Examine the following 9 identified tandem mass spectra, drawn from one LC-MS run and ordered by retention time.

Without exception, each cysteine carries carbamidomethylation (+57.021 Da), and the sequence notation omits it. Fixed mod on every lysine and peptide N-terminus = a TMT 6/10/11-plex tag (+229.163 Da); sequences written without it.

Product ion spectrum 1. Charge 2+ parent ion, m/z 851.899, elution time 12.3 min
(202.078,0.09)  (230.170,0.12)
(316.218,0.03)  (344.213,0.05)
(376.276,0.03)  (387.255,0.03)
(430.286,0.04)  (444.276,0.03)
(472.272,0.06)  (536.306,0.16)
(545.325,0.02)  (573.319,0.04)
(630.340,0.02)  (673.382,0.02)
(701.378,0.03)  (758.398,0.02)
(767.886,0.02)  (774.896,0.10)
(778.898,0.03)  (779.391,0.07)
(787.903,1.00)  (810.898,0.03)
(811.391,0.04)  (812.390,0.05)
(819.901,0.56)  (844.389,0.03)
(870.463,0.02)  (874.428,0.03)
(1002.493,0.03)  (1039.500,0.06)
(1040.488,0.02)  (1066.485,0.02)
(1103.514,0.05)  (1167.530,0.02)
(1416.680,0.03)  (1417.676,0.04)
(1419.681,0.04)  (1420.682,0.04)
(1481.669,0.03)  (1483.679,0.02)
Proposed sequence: NQTGAGM[+15.9949]M[+15.9949]DCK, 99%
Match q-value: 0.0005
Fragment assignments:
(202.078,0.09) [n/a]  (230.170,0.12) [tag ion]
(316.218,0.03) [a1]  (344.213,0.05) [b1]
(376.276,0.03) [y1]  (387.255,0.03) [n/a]
(430.286,0.04) [n/a]  (444.276,0.03) [a2]
(472.272,0.06) [b2]  (536.306,0.16) [y2]
(545.325,0.02) [a3]  (573.319,0.04) [b3]
(630.340,0.02) [b4]  (673.382,0.02) [a5]
(701.378,0.03) [b5]  (758.398,0.02) [b6]
(767.886,0.02) [n/a]  (774.896,0.10) [n/a]
(778.898,0.03) [n/a]  (779.391,0.07) [n/a]
(787.903,1.00) [n/a]  (810.898,0.03) [n/a]
(811.391,0.04) [n/a]  (812.390,0.05) [n/a]
(819.901,0.56) [p-CH4SO++]  (844.389,0.03) [n/a]
(870.463,0.02) [n/a]  (874.428,0.03) [n/a]
(1002.493,0.03) [n/a]  (1039.500,0.06) [n/a]
(1040.488,0.02) [n/a]  (1066.485,0.02) [y8-CH4SO]
(1103.514,0.05) [n/a]  (1167.530,0.02) [y9-CH4SO]
(1416.680,0.03) [n/a]  (1417.676,0.04) [n/a]
(1419.681,0.04) [n/a]  (1420.682,0.04) [n/a]
(1481.669,0.03) [n/a]  (1483.679,0.02) [n/a]

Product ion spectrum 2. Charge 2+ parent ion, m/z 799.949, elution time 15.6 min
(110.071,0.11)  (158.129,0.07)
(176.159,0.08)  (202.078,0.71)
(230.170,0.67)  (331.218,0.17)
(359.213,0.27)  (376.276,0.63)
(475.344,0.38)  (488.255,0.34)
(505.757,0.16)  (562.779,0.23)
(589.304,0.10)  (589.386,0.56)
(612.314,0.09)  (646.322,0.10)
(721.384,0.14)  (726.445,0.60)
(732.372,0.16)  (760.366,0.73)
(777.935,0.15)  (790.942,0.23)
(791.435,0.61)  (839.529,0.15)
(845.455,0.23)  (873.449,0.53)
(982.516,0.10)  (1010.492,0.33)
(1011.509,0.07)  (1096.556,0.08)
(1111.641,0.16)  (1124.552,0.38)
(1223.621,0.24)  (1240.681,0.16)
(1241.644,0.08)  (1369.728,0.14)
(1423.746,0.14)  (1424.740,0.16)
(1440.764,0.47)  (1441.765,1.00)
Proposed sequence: EETGNIHNVK, 99%
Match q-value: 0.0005
Fragment assignments:
(110.071,0.11) [Imm-H]  (158.129,0.07) [n/a]
(176.159,0.08) [n/a]  (202.078,0.71) [n/a]
(230.170,0.67) [tag ion]  (331.218,0.17) [a1]
(359.213,0.27) [b1]  (376.276,0.63) [y1]
(475.344,0.38) [y2]  (488.255,0.34) [b2]
(505.757,0.16) [b7++]  (562.779,0.23) [b8++]
(589.304,0.10) [b3]  (589.386,0.56) [y3]
(612.314,0.09) [b9++]  (646.322,0.10) [b4]
(721.384,0.14) [n/a]  (726.445,0.60) [y4]
(732.372,0.16) [a5]  (760.366,0.73) [b5]
(777.935,0.15) [n/a]  (790.942,0.23) [p-H2O++]
(791.435,0.61) [p-NH3++]  (839.529,0.15) [y5]
(845.455,0.23) [a6]  (873.449,0.53) [b6]
(982.516,0.10) [n/a]  (1010.492,0.33) [n/a]
(1011.509,0.07) [n/a]  (1096.556,0.08) [a8]
(1111.641,0.16) [y8]  (1124.552,0.38) [b8]
(1223.621,0.24) [b9]  (1240.681,0.16) [y9]
(1241.644,0.08) [n/a]  (1369.728,0.14) [n/a]
(1423.746,0.14) [n/a]  (1424.740,0.16) [n/a]
(1440.764,0.47) [n/a]  (1441.765,1.00) [n/a]

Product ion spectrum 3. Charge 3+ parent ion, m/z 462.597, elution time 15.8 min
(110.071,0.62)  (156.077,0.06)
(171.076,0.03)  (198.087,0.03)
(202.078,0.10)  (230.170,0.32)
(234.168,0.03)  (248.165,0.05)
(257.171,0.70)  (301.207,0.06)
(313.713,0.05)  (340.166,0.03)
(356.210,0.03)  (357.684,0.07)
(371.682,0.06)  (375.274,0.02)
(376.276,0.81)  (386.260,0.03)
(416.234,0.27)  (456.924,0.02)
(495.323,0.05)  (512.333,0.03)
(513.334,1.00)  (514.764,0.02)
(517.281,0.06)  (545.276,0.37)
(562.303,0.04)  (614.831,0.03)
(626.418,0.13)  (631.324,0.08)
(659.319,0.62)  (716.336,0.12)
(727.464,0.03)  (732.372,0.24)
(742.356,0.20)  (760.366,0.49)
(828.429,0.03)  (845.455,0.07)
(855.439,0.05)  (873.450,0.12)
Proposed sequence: ADENTLHK, 99%
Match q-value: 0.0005
Fragment assignments:
(110.071,0.62) [Imm-H]  (156.077,0.06) [n/a]
(171.076,0.03) [n/a]  (198.087,0.03) [n/a]
(202.078,0.10) [n/a]  (230.170,0.32) [tag ion]
(234.168,0.03) [n/a]  (248.165,0.05) [n/a]
(257.171,0.70) [y2++]  (301.207,0.06) [b1]
(313.713,0.05) [y3++]  (340.166,0.03) [n/a]
(356.210,0.03) [n/a]  (357.684,0.07) [n/a]
(371.682,0.06) [n/a]  (375.274,0.02) [n/a]
(376.276,0.81) [y1]  (386.260,0.03) [n/a]
(416.234,0.27) [b2]  (456.924,0.02) [p-NH3+++]
(495.323,0.05) [y2-H2O]  (512.333,0.03) [n/a]
(513.334,1.00) [y2]  (514.764,0.02) [n/a]
(517.281,0.06) [a3]  (545.276,0.37) [b3]
(562.303,0.04) [n/a]  (614.831,0.03) [n/a]
(626.418,0.13) [y3]  (631.324,0.08) [a4]
(659.319,0.62) [b4]  (716.336,0.12) [n/a]
(727.464,0.03) [y4]  (732.372,0.24) [a5]
(742.356,0.20) [b5-H2O]  (760.366,0.49) [b5]
(828.429,0.03) [n/a]  (845.455,0.07) [a6]
(855.439,0.05) [b6-H2O]  (873.450,0.12) [b6]

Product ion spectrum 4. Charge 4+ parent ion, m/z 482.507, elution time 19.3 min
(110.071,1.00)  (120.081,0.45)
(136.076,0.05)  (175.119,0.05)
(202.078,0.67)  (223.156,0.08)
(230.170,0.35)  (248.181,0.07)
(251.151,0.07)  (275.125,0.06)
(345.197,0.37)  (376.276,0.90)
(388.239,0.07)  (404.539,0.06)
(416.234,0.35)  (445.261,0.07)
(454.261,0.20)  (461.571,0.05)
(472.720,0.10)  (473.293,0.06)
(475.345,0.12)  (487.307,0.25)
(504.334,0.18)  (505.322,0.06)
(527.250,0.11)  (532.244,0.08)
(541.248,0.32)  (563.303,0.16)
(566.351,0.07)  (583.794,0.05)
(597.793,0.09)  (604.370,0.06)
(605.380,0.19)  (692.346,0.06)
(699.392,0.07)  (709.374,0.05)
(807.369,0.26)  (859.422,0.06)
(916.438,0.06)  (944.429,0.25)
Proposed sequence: DAFEDHHLQTQK, 99%
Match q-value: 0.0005
Fragment assignments:
(110.071,1.00) [Imm-H]  (120.081,0.45) [Imm-F]
(136.076,0.05) [n/a]  (175.119,0.05) [n/a]
(202.078,0.67) [n/a]  (223.156,0.08) [internal-HL-CO]
(230.170,0.35) [tag ion]  (248.181,0.07) [n/a]
(251.151,0.07) [internal-HL]  (275.125,0.06) [internal-HH]
(345.197,0.37) [b1]  (376.276,0.90) [y1]
(388.239,0.07) [a2]  (404.539,0.06) [n/a]
(416.234,0.35) [b2]  (445.261,0.07) [n/a]
(454.261,0.20) [n/a]  (461.571,0.05) [n/a]
(472.720,0.10) [b6++]  (473.293,0.06) [n/a]
(475.345,0.12) [n/a]  (487.307,0.25) [y2-NH3]
(504.334,0.18) [y2]  (505.322,0.06) [n/a]
(527.250,0.11) [n/a]  (532.244,0.08) [b7-H2O++]
(541.248,0.32) [b7++]  (563.303,0.16) [b3]
(566.351,0.07) [n/a]  (583.794,0.05) [n/a]
(597.793,0.09) [b8++]  (604.370,0.06) [n/a]
(605.380,0.19) [y3]  (692.346,0.06) [b4]
(699.392,0.07) [n/a]  (709.374,0.05) [n/a]
(807.369,0.26) [b5]  (859.422,0.06) [n/a]
(916.438,0.06) [a6]  (944.429,0.25) [b6]

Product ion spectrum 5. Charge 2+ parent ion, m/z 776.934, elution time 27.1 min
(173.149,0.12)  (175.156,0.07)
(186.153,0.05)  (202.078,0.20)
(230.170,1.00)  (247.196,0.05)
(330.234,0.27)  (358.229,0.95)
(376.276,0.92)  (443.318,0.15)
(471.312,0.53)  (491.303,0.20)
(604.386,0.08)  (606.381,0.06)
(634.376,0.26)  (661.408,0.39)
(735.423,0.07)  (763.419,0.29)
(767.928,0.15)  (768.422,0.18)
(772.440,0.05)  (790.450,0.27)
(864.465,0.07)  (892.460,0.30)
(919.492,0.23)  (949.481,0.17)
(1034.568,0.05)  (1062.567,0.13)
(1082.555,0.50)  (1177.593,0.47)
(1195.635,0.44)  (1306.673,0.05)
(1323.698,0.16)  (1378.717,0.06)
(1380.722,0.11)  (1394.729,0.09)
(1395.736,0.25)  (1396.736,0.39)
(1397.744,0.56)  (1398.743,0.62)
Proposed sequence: QIYEEGLDK, 99%
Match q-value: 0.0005
Fragment assignments:
(173.149,0.12) [n/a]  (175.156,0.07) [n/a]
(186.153,0.05) [n/a]  (202.078,0.20) [n/a]
(230.170,1.00) [tag ion]  (247.196,0.05) [n/a]
(330.234,0.27) [a1]  (358.229,0.95) [b1]
(376.276,0.92) [y1]  (443.318,0.15) [a2]
(471.312,0.53) [b2]  (491.303,0.20) [y2]
(604.386,0.08) [y3]  (606.381,0.06) [a3]
(634.376,0.26) [b3]  (661.408,0.39) [y4]
(735.423,0.07) [a4]  (763.419,0.29) [b4]
(767.928,0.15) [p-H2O++]  (768.422,0.18) [p-NH3++]
(772.440,0.05) [y5-H2O]  (790.450,0.27) [y5]
(864.465,0.07) [a5]  (892.460,0.30) [b5]
(919.492,0.23) [y6]  (949.481,0.17) [b6]
(1034.568,0.05) [a7]  (1062.567,0.13) [b7]
(1082.555,0.50) [y7]  (1177.593,0.47) [b8]
(1195.635,0.44) [y8]  (1306.673,0.05) [n/a]
(1323.698,0.16) [n/a]  (1378.717,0.06) [n/a]
(1380.722,0.11) [n/a]  (1394.729,0.09) [n/a]
(1395.736,0.25) [n/a]  (1396.736,0.39) [n/a]
(1397.744,0.56) [n/a]  (1398.743,0.62) [n/a]

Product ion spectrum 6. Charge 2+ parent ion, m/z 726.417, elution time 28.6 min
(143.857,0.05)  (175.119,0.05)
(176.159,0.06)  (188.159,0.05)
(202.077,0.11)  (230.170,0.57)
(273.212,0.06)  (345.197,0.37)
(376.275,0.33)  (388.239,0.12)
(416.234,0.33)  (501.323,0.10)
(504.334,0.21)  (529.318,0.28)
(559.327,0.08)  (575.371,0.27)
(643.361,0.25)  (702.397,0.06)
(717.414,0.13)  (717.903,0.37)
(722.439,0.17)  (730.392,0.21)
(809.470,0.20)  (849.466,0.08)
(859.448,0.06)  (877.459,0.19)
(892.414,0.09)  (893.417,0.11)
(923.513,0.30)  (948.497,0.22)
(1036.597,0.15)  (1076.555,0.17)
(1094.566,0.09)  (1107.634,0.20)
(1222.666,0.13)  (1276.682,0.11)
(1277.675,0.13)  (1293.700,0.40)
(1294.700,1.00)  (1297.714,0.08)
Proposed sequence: DALNSFAQK, 99%
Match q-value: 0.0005
Fragment assignments:
(143.857,0.05) [n/a]  (175.119,0.05) [n/a]
(176.159,0.06) [n/a]  (188.159,0.05) [n/a]
(202.077,0.11) [n/a]  (230.170,0.57) [tag ion]
(273.212,0.06) [n/a]  (345.197,0.37) [b1]
(376.275,0.33) [y1]  (388.239,0.12) [a2]
(416.234,0.33) [b2]  (501.323,0.10) [a3]
(504.334,0.21) [y2]  (529.318,0.28) [b3]
(559.327,0.08) [n/a]  (575.371,0.27) [y3]
(643.361,0.25) [b4]  (702.397,0.06) [a5]
(717.414,0.13) [p-H2O++]  (717.903,0.37) [p-NH3++]
(722.439,0.17) [y4]  (730.392,0.21) [b5]
(809.470,0.20) [y5]  (849.466,0.08) [a6]
(859.448,0.06) [b6-H2O]  (877.459,0.19) [b6]
(892.414,0.09) [n/a]  (893.417,0.11) [n/a]
(923.513,0.30) [y6]  (948.497,0.22) [b7]
(1036.597,0.15) [y7]  (1076.555,0.17) [b8]
(1094.566,0.09) [n/a]  (1107.634,0.20) [y8]
(1222.666,0.13) [n/a]  (1276.682,0.11) [n/a]
(1277.675,0.13) [n/a]  (1293.700,0.40) [n/a]
(1294.700,1.00) [n/a]  (1297.714,0.08) [n/a]

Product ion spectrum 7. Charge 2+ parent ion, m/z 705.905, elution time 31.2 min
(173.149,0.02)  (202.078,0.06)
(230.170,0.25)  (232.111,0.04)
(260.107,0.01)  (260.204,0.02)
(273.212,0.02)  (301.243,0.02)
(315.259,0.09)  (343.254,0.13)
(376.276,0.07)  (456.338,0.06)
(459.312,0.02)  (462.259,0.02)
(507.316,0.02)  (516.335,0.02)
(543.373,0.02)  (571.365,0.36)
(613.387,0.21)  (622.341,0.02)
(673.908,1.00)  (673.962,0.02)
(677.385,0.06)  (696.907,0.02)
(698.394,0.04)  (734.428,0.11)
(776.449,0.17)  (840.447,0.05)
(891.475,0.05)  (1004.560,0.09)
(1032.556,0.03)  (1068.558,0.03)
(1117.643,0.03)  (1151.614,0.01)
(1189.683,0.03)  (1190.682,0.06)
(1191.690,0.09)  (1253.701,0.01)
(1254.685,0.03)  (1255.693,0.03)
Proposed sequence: ILDYPGM[+15.9949]K, 90%; or ILDYP[+15.9949]GMK, 10%
The peaks do not settle the modification site.
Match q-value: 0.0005
Fragment assignments (first sequence):
(173.149,0.02) [n/a]  (202.078,0.06) [n/a]
(230.170,0.25) [tag ion]  (232.111,0.04) [n/a]
(260.107,0.01) [n/a]  (260.204,0.02) [n/a]
(273.212,0.02) [n/a]  (301.243,0.02) [n/a]
(315.259,0.09) [a1]  (343.254,0.13) [b1]
(376.276,0.07) [y1]  (456.338,0.06) [b2]
(459.312,0.02) [y2-CH4SO]  (462.259,0.02) [n/a]
(507.316,0.02) [n/a]  (516.335,0.02) [y3-CH4SO]
(543.373,0.02) [a3]  (571.365,0.36) [b3]
(613.387,0.21) [y4-CH4SO]  (622.341,0.02) [n/a]
(673.908,1.00) [p-CH4SO++]  (673.962,0.02) [n/a]
(677.385,0.06) [y4]  (696.907,0.02) [p-H2O++]
(698.394,0.04) [n/a]  (734.428,0.11) [b4]
(776.449,0.17) [y5-CH4SO]  (840.447,0.05) [y5]
(891.475,0.05) [y6-CH4SO]  (1004.560,0.09) [y7-CH4SO]
(1032.556,0.03) [n/a]  (1068.558,0.03) [y7]
(1117.643,0.03) [n/a]  (1151.614,0.01) [n/a]
(1189.683,0.03) [n/a]  (1190.682,0.06) [n/a]
(1191.690,0.09) [n/a]  (1253.701,0.01) [n/a]
(1254.685,0.03) [n/a]  (1255.693,0.03) [n/a]

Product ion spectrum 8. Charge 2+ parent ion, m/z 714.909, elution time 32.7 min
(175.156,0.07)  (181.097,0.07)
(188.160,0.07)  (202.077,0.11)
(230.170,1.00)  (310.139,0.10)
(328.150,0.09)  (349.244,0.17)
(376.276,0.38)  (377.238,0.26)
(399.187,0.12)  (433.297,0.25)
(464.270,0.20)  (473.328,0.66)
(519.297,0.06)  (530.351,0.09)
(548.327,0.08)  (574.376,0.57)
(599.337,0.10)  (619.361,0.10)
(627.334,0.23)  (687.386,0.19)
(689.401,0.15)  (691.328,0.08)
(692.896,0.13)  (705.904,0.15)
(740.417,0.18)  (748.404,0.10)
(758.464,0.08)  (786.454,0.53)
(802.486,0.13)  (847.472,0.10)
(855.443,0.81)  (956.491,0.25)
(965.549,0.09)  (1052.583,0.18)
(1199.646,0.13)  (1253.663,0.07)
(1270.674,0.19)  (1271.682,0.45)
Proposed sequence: FSYLDTPK, 99%
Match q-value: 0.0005
Fragment assignments:
(175.156,0.07) [n/a]  (181.097,0.07) [n/a]
(188.160,0.07) [n/a]  (202.077,0.11) [n/a]
(230.170,1.00) [tag ion]  (310.139,0.10) [n/a]
(328.150,0.09) [n/a]  (349.244,0.17) [a1]
(376.276,0.38) [y1]  (377.238,0.26) [b1]
(399.187,0.12) [n/a]  (433.297,0.25) [n/a]
(464.270,0.20) [b2]  (473.328,0.66) [y2]
(519.297,0.06) [n/a]  (530.351,0.09) [n/a]
(548.327,0.08) [n/a]  (574.376,0.57) [y3]
(599.337,0.10) [a3]  (619.361,0.10) [n/a]
(627.334,0.23) [b3]  (687.386,0.19) [n/a]
(689.401,0.15) [y4]  (691.328,0.08) [n/a]
(692.896,0.13) [n/a]  (705.904,0.15) [p-H2O++]
(740.417,0.18) [b4]  (748.404,0.10) [n/a]
(758.464,0.08) [n/a]  (786.454,0.53) [n/a]
(802.486,0.13) [y5]  (847.472,0.10) [n/a]
(855.443,0.81) [b5]  (956.491,0.25) [b6]
(965.549,0.09) [y6]  (1052.583,0.18) [y7]
(1199.646,0.13) [n/a]  (1253.663,0.07) [n/a]
(1270.674,0.19) [n/a]  (1271.682,0.45) [n/a]
Probable second peptide in the scan: STTPAVPTEAIVEADGK [z=3] - y2 433.297, b3 519.297, y3 548.327, y4 619.361, b5 687.386, y5 748.404, b6 786.454, y6 847.472

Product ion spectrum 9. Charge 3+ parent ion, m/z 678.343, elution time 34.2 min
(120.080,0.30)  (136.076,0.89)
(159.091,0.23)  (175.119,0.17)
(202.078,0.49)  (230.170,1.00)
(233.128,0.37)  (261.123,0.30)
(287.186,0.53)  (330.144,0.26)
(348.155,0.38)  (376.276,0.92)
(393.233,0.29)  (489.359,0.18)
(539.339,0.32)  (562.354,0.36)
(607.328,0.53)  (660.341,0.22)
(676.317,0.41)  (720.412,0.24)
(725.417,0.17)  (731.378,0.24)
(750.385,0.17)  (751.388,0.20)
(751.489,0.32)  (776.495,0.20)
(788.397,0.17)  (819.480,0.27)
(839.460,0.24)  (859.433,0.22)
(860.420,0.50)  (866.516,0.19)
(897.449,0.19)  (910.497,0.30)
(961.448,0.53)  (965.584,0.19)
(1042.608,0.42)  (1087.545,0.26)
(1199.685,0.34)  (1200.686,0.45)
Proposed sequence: M[+15.9949]SPDVADLVEASNNVAR, 90%
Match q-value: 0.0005
Fragment assignments:
(120.080,0.30) [n/a]  (136.076,0.89) [n/a]
(159.091,0.23) [n/a]  (175.119,0.17) [y1]
(202.078,0.49) [n/a]  (230.170,1.00) [tag ion]
(233.128,0.37) [n/a]  (261.123,0.30) [n/a]
(287.186,0.53) [n/a]  (330.144,0.26) [n/a]
(348.155,0.38) [n/a]  (376.276,0.92) [n/a]
(393.233,0.29) [n/a]  (489.359,0.18) [n/a]
(539.339,0.32) [n/a]  (562.354,0.36) [n/a]
(607.328,0.53) [n/a]  (660.341,0.22) [y6]
(676.317,0.41) [b4]  (720.412,0.24) [n/a]
(725.417,0.17) [n/a]  (731.378,0.24) [y7]
(750.385,0.17) [n/a]  (751.388,0.20) [n/a]
(751.489,0.32) [n/a]  (776.495,0.20) [n/a]
(788.397,0.17) [n/a]  (819.480,0.27) [n/a]
(839.460,0.24) [n/a]  (859.433,0.22) [n/a]
(860.420,0.50) [y8]  (866.516,0.19) [n/a]
(897.449,0.19) [b7-CH4SO]  (910.497,0.30) [n/a]
(961.448,0.53) [b7]  (965.584,0.19) [n/a]
(1042.608,0.42) [n/a]  (1087.545,0.26) [n/a]
(1199.685,0.34) [n/a]  (1200.686,0.45) [n/a]

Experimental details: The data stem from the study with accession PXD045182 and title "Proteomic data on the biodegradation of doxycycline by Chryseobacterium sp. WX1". The biological material was derived from Chryseobacterium sp. P567. Experimental condition: strain: WX1; material: cells; time: 24 h; medium: doxycycline degradation medium. The peptides come from proteins digested with trypsin. The measurements used Orbitrap Exploris 480 as the mass spectrometer and HCD for fragmentation.